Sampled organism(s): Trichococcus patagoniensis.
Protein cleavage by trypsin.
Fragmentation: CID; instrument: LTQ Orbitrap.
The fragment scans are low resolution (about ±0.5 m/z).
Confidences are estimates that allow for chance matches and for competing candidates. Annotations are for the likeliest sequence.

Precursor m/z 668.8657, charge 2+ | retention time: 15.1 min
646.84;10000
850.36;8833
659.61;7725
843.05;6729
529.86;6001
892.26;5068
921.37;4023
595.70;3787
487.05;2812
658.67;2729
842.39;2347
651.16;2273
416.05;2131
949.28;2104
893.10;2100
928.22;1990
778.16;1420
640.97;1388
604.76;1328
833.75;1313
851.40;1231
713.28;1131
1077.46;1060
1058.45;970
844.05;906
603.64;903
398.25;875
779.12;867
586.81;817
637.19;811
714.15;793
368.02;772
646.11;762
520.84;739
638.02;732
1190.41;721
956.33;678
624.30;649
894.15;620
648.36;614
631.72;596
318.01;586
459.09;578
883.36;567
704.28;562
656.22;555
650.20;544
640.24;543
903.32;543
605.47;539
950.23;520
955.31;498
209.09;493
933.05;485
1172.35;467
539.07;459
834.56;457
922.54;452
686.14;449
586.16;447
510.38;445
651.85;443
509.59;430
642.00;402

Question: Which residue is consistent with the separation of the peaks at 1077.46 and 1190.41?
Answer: Gap: 112.95 | Match: leucine or isoleucine (L/I) | Residue mass: 113.08

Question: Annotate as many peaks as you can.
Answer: 624.30 (y5), 850.36 (y7 +PE), 921.37 (y8 +A), 1058.45 (y9 +H), 529.86 (y9 2+), 416.05 (b3 +FMH), 487.05 (b4 +A), 713.28 (b6 +PE), 949.28 (b8 +HV), 1077.46 (b9 +K), 1190.41 (b10 +I), 903.32 (y8-H2O), 459.09 (a4), 595.70 (b10 2+ or y10 2+), 659.61 (p-H2O 2+), 851.40 (y7 isotope), 922.54 (y8 isotope), 950.23 (b8 isotope)

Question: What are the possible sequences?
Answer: FMHAPEHVKIK (confidence 99%)

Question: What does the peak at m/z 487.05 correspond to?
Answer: Ion: b4. m/z: 487.05. Corresponds to the first 4 residues (FMHA), charge 1+.

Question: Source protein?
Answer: DEAD-box ATP-dependent RNA helicase CshA (cshA, A0A2T5IF61), residues 195 to 205.

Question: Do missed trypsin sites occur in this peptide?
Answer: 1; cleavage was missed after K9.

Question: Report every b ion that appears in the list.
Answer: b3, b4, b6, b8, b9 and b10.